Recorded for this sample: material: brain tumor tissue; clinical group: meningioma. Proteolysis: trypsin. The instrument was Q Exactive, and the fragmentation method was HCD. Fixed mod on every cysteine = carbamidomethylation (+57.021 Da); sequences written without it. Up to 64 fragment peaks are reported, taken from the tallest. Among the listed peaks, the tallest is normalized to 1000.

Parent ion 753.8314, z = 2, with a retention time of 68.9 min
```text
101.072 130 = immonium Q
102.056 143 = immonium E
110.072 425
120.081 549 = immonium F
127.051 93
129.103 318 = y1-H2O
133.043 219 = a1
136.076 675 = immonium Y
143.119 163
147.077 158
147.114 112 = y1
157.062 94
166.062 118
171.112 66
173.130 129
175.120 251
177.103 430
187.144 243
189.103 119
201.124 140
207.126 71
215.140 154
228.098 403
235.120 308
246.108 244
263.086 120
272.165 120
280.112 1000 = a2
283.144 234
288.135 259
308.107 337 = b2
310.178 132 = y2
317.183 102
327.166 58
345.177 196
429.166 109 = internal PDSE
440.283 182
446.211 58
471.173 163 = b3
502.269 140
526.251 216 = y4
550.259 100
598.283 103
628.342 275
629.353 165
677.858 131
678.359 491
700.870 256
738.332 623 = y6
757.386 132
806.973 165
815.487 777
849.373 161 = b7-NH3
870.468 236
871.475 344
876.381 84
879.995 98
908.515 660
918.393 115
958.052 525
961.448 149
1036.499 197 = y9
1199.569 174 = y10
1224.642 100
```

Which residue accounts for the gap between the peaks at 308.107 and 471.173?
The distance between the peaks is 163.066, which fits the residue mass of tyrosine (Y), 163.063.

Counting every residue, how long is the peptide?
12 residues.

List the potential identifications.
  CFYGLQPDSEYK | secure

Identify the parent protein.
Collagen alpha-1(XIV) chain (COL14A1, Q05707), residues 973 to 984.

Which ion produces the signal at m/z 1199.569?
The peak at m/z 1199.569 is y10: the last 10 residues (YGLQPDSEYK), charge 1+.

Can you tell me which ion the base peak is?
The ion a2 accounts for m/z 280.112: the first 2 residues (CF), charge 1+, minus CO.

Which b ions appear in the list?
b2 and b3.